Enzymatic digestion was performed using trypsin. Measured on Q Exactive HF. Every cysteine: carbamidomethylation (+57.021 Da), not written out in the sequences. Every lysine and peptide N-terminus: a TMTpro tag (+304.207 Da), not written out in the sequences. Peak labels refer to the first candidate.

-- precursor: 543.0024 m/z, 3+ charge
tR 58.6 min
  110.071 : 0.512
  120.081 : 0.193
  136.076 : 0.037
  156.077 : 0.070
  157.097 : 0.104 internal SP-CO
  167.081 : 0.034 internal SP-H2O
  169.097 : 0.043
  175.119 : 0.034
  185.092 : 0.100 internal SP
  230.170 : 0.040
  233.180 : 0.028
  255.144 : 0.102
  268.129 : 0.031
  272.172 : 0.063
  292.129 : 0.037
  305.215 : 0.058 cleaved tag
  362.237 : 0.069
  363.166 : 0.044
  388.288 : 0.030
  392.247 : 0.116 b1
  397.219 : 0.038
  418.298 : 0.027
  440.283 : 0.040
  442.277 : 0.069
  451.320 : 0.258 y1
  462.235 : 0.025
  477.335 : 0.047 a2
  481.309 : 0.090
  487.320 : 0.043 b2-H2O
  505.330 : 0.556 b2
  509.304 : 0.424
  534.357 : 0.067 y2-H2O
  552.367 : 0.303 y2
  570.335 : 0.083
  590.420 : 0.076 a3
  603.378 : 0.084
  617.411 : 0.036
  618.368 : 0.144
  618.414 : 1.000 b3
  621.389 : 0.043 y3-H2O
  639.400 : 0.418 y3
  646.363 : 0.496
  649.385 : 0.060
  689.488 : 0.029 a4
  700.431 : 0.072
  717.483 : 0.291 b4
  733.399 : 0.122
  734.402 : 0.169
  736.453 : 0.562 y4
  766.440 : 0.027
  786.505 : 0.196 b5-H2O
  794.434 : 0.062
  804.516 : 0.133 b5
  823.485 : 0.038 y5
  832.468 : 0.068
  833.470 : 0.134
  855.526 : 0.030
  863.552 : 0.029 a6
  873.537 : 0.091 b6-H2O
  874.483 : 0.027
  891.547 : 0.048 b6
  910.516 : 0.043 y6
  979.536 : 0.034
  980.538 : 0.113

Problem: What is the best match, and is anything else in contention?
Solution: SLLVSSPSTK
Assignment confidence: very high

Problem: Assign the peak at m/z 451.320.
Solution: What appears at m/z 451.320 is y1, namely the last residue (K), charge 1+.